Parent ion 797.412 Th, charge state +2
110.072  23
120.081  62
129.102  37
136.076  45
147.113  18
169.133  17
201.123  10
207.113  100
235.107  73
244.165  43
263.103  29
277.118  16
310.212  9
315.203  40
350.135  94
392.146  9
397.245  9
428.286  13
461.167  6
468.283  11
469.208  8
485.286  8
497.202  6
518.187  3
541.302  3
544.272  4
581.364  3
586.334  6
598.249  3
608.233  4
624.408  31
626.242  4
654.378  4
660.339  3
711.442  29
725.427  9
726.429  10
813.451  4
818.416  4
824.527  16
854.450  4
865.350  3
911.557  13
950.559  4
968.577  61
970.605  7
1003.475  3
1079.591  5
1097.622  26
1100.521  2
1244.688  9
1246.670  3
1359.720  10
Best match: SFDFEGSLSPVIAPK (confidence 99%)
Elemental formula: C74H112N16O23 | Calculated monoisotopic mass: 1592.8086 Da | Share of listed intensity explained: 81% | Bonds covered: 12 of 14 | From protein: Anaphase-promoting complex subunit 1 (Anapc1, P53995) | Protein's organism: Mus musculus
Labelled peaks: 120.081 (Imm-F) | 129.102 (y1-H2O) | 147.113 (y1) | 201.123 (internal-SL) | 207.113 (a2) | 235.107 (b2) | 244.165 (y2) | 263.103 (internal-FD) | 277.118 (internal-FE) | 310.212 (internal-PVI) | 315.203 (y3) | 350.135 (b3) | 392.146 (internal-DFE) | 397.245 (internal-LSPV) | 428.286 (y4) | 469.208 (a4) | 497.202 (b4) | 598.249 (a5) | 608.233 (b5-H2O) | 624.408 (y6) | 626.242 (b5) | 711.442 (y7) | 824.527 (y8) | 911.557 (y9) | 950.559 (y10-H2O) | 968.577 (y10) | 1097.622 (y11) | 1244.688 (y12) | 1359.720 (y13)

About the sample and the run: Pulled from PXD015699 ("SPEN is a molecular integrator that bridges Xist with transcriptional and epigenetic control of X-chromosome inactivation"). This sample is of Mus musculus origin. Proteins were proteolysed with trypsin. Acquired on Q Exactive HF-X with HCD.